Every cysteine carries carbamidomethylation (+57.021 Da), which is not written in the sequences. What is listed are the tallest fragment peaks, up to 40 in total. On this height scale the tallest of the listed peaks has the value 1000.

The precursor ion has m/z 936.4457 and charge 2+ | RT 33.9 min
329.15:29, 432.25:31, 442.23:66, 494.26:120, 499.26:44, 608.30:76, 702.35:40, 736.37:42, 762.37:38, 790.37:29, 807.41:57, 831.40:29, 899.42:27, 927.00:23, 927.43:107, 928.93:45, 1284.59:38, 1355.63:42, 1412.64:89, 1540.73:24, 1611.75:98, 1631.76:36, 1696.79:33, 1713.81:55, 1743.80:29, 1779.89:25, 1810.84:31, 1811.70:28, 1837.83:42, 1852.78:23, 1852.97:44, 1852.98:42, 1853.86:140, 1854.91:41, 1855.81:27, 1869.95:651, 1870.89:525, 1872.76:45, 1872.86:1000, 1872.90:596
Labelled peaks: y4 = 494.26; y5 +N = 608.30; y6 +Q = 736.37; y7 +A = 807.41; y11 = 1284.59; y12 +A = 1355.63; y13 +G = 1412.64; y16 +TSI = 1713.81; b8 = 702.35; y7-NH3 = 790.37; y16-NH3 = 1696.79; b4-H2O = 329.15; b5-H2O = 442.23; b6-H2O = 499.26; precursor-H2O²⁺ = 927.43
Best match: SATSIGANSFEAQNPYSK (0.99)
Modifications: none
Formula: C80H122N22O30
Calculated mass: 1870.8697 Da
Matched intensity: 19%
Backbone bonds with an ion: 9 of 17
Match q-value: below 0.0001
Protein: Four helix bundle protein (D1632_09505, A0A3M7LEA8)
Position in protein: 42-59
Residues whose order the peaks leave open: S1-A2, T3-I5, S9-E11, P15-K18

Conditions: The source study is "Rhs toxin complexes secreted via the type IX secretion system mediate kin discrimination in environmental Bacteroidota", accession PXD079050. The origin of the sample is Chryseobacterium nematophagum. Enzyme used for proteolysis: trypsin. MS/MS acquired on timsTOF HT.